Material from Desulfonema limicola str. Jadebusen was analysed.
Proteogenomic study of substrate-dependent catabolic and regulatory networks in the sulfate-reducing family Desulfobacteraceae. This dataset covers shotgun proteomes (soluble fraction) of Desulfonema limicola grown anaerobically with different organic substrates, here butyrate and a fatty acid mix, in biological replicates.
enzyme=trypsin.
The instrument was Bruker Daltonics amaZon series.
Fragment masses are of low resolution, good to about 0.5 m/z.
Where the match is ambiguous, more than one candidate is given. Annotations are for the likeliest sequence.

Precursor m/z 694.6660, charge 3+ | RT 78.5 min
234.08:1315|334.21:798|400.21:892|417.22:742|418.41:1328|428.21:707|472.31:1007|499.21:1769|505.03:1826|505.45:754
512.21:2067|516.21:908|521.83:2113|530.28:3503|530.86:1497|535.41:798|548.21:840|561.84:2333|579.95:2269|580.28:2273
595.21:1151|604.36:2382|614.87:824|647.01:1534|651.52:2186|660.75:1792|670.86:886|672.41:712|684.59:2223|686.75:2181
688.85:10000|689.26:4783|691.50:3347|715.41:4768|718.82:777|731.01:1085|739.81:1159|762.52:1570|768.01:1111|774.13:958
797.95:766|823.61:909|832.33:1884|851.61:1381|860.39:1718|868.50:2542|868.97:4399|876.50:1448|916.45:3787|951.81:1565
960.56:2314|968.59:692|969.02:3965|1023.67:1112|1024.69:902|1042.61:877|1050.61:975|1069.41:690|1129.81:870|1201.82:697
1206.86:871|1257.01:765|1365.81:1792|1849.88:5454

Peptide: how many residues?
Number of residues: 20.

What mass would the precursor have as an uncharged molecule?
2080.976 Da, i.e. (m/z − 1.00728) × 3.

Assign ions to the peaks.
- parent-H2O+++, 688.85
- b10++, 530.28
- y7+, 691.50
- b17++, 868.50
- y6+, 604.36
- y11++, 561.84
- b9+, 960.56
- y10++, 512.21
- b8+, 832.33
- b12++, 660.75
- y8+, 762.52
- y9+, 876.50
- y4+, 418.41
- y2+, 234.08
- b14++, 739.81
- y10+, 1023.67
- b14-H2O++, 731.01
- y5-NH3+, 472.31
- y10+ M+1, 1024.69
- y4-H2O+, 400.21
- b11+, 1206.86
- y14++, 718.82
- b19++, 968.59

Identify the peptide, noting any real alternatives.
TGSHTYNAQVFNASDAAISK (secure)

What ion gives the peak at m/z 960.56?
The peak at m/z 960.56 belongs to b9+, i.e. the first 9 residues (TGSHTYNAQ), charge 1+.

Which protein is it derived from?
Cell adhesion related domain (CARDB)-containing protein (dnl_01830, A0A975B394), residues 416 to 435 (shared; other genes: 1).